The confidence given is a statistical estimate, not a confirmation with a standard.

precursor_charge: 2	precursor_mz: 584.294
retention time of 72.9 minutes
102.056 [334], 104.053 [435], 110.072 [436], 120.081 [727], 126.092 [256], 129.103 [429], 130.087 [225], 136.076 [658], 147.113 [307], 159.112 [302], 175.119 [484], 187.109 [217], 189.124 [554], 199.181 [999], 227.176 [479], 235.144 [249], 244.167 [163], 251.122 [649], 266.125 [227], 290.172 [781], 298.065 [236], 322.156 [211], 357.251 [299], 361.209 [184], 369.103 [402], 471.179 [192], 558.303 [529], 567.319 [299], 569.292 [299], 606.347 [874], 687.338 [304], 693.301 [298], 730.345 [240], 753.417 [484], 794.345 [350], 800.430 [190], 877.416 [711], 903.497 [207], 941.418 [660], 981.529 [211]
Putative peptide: IIFTAQGDM(ox)R (98%)
Modified residues: oxidation on M9
Formula: C50H82N14O16S
Monoisotopic mass: 1166.5754 Da
Intensity explained: 33%
Observed mass: 1166.573 Da
Stretches of unproven order: A5-D8
Identified fragments:
m/z 175.12: y(1)
m/z 322.16: y(2)
m/z 693.30: y(6)
m/z 794.35: y(7)
m/z 941.42: y(8)
m/z 227.18: b(2)
m/z 877.42: y(8)-CH4SO
m/z 199.18: a(2)
m/z 104.05: Imm-M
m/z 120.08: Imm-F

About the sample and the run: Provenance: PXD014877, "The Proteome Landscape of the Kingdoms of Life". Conditions of this sample: organism: Gallus gallus; fraction: high-pH fraction 7. Peptides were produced with trypsin as the protease. Mass spectrometer: Q Exactive. Fragmentation method: HCD.